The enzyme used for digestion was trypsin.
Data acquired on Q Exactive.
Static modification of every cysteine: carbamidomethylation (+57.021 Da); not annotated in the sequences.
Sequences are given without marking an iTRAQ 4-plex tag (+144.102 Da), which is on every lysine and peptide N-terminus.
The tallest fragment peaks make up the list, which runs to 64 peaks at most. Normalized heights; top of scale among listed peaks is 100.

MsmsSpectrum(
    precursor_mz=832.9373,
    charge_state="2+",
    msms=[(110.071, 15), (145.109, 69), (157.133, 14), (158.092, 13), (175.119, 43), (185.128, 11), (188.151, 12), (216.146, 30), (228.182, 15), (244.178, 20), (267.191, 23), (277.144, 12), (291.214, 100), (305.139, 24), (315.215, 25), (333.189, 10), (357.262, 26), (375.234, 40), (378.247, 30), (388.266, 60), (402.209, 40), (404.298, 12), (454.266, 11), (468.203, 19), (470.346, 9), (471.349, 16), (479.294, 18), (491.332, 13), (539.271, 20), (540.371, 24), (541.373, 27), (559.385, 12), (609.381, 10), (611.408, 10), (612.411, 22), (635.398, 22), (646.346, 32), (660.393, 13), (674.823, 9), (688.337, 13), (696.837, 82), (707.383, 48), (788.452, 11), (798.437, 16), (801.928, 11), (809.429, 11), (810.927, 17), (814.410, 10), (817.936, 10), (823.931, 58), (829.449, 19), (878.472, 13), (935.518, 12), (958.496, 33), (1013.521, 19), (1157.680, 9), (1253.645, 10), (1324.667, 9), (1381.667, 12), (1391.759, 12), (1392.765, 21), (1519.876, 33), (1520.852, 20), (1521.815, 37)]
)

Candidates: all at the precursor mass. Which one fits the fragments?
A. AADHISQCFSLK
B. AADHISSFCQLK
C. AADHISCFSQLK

A; AADHISQCFSLK.

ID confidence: 99%
Ions assigned: 291.214 -> y1+ +K | 404.298 -> y2+ +L | 491.332 -> y3+ +S | 798.437 -> y5+ +CF | 1013.521 -> y7+ +SQ | 216.146 -> b1+ +A | 402.209 -> b3+ +AD | 539.271 -> b4+ +H | 188.151 -> a1+ | 823.931 -> precursor-H2O++ | 110.071 -> immonium H | 145.109 -> whole tag